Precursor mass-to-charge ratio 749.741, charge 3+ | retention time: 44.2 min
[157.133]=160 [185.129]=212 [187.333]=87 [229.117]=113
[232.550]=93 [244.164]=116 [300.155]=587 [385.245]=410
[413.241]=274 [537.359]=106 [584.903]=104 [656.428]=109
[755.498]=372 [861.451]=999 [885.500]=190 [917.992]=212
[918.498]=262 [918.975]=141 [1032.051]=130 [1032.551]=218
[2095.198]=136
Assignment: LADIIPIDDAVKFMKEGIMK
Confidence: 60%
Runners-up: none of these, 40%
Precursor neutral mass: 2246.201 Da
Annotated peaks:
ion	m/z
y15^2	861.451
y16^2	917.992
y18^2	1032.051
b2	185.129
b3	300.155
b4	413.241
a2	157.133
a4	385.245
int(DI)	229.117
y16^2 M+1	918.498
y18^2 M+1	1032.551

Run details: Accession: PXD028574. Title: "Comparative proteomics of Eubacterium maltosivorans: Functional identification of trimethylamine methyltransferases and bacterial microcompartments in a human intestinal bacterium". Organism of origin: Eubacterium maltosivorans. enzyme=trypsin. Instrument: Orbitrap Exploris 480; fragmentation: HCD.